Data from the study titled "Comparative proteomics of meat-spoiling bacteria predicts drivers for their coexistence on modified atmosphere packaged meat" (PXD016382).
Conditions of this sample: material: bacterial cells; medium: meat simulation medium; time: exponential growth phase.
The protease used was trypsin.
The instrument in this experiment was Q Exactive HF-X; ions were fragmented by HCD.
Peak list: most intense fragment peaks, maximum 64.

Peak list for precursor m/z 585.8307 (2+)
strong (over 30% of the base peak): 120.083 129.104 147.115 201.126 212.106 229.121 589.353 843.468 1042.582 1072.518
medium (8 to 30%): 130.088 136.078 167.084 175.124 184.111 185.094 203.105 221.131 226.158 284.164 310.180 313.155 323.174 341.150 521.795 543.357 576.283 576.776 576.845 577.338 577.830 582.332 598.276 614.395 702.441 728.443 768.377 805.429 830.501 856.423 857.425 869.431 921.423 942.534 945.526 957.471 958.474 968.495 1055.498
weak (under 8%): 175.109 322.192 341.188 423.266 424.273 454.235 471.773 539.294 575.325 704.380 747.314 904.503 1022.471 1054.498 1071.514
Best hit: DLVDNAPSIVK
ID confidence: secure
Modified residues: none; Elemental formula: C51H87N13O18; Share of listed intensity explained: 37%; Backbone bonds with an ion: 6 of 10; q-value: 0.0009; Precursor neutral mass: 1169.647 Da; Order not shown by the fragments: D1-L2, P7-V10
Peak annotations: y1 +K 147.115, y5 543.357, y6 +A 614.395, y7 +N 728.443, y8 +D 843.468, y9 +V 942.534, y9^2+ 471.773, b2 +DL 229.121, y1-H2O 129.104, y1-NH3 130.088, b3-H2O 310.180, a2 201.126
Probable co-eluting peptide: KPDQIPGIFR/2 at m/z 585.85, with b2 226.158, y2 322.192, b3 341.188, b5 582.332, y5 589.353, y6 702.441, y7 830.501, y8 945.526, y9 1042.582